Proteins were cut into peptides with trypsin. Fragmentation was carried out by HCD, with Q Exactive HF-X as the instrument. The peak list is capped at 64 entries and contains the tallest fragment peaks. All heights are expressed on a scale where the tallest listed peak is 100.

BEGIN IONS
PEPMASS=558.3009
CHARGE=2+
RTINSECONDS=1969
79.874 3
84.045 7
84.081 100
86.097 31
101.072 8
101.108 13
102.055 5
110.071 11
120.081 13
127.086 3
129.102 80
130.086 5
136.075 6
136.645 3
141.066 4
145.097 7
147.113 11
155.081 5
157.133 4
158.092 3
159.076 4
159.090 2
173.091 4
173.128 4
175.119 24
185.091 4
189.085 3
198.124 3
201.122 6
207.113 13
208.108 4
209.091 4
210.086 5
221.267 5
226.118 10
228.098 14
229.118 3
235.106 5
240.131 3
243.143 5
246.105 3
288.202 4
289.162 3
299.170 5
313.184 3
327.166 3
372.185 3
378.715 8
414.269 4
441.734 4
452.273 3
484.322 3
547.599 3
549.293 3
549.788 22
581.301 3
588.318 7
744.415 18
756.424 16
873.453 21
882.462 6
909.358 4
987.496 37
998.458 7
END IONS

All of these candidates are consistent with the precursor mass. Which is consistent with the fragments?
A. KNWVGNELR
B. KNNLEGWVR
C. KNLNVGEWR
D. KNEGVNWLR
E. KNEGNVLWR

Choice D, KNEGVNWLR. The counts of b and y ions that match are 6 for A, 4 for B, 4 for C, 8 for D and 6 for E.

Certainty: 99%
Annotated peaks: 84.08 Imm-K-17, 987.50 y8, 86.10 Imm-L/I, 175.12 y1, 549.79 prec-17(2+), 873.45 y7, 744.42 y6, 101.11 a1, 226.12 b2-17, 84.05 Imm-E-18, 588.32 y4, 102.06 Imm-E, 243.14 b2, 288.20 y2, 549.29 prec-18(2+), 372.19 b3, 158.09 y1-17, 159.09 Imm-W